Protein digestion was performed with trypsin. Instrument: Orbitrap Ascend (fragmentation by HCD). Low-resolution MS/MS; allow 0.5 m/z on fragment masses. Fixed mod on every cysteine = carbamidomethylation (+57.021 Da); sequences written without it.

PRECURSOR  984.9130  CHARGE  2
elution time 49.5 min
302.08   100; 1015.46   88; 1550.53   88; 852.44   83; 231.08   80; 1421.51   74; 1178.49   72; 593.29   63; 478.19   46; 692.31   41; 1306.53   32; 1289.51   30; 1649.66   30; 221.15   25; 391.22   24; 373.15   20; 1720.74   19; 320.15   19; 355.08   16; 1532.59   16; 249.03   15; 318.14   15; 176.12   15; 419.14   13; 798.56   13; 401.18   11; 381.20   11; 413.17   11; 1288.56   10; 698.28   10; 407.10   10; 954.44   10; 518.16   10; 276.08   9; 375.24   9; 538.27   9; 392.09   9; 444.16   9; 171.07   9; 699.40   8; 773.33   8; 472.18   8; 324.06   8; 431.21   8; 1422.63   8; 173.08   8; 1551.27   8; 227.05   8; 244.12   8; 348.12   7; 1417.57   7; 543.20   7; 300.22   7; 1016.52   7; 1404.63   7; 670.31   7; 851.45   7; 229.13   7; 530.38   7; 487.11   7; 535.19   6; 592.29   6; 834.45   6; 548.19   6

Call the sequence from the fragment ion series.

Neutral mass 1967.811 Da (precursor m/z 984.9130, 2+).

The y-ion series, read from the C-terminus, with a start of 19.018 (water plus a proton):
y2 318.14: +299.12 = a mass that would fit L/I + W
y3 478.19: +160.05 = C(+57.02)
y4 593.29: +115.10 = D
y5 692.31: +99.02 = V
y6 852.44: +160.13 = C(+57.02)
y7 1015.46: +163.02 = Y
y8 1178.49: +163.03 = Y
y9 1306.53: +128.04 = K/Q
y10 1421.51: +114.98 = D
y11 1550.53: +129.02 = E
y12 1649.66: +99.13 = V
y13 1720.74: +71.08 = A
Whole peptide (MH+) minus the last y ion: 248.08 = a mass that would fit F + T, or M(+15.99) + T

From the N-terminus, the b series, with one proton (1.007) as its origin:
b2 249.03: +248.02 = a mass that would fit F + T, or M(+15.99) + T
b3 320.15: +71.12 = A
b4 419.14: +98.99 = V
b5 548.19: +129.05 = E
b? 954.44: +406.25 = unidentified residues

These steps get as far as [248.02]AVED(K/Q)YYCVDC[299.12], leaving the gaps open.

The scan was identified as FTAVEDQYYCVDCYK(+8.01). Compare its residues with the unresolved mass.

FT weighs 248.116, for the gap of 248.02.
YK(+8.01) weighs 299.172, for the gap of 299.12.
Whole peptide: calculated 1967.816 Da, measured 1967.811.

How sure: very high, 99%
Assigned peaks:
m/z 302.08: b3-H2O
m/z 1015.46: y7
m/z 1550.53: y11
m/z 852.44: y6
m/z 231.08: b2-H2O
m/z 1421.51: y10
m/z 1178.49: y8
m/z 593.29: y4
m/z 478.19: y3
m/z 692.31: y5
m/z 1306.53: y9
m/z 1289.51: y9-NH3
m/z 1649.66: y12
m/z 221.15: a2
m/z 391.22: a4
m/z 1720.74: y13
m/z 320.15: b3
m/z 1532.59: y11-H2O
m/z 249.03: b2
m/z 318.14: y2
m/z 419.14: b4
m/z 401.18: b4-H2O
m/z 1288.56: y9-H2O
m/z 954.44: b8
m/z 773.33: b7-H2O
m/z 1422.63: y10+i
m/z 300.22: y2-H2O
m/z 1016.52: y7+i
m/z 1404.63: y10-NH3
m/z 530.38: b5-H2O
m/z 834.45: y6-H2O
m/z 548.19: b5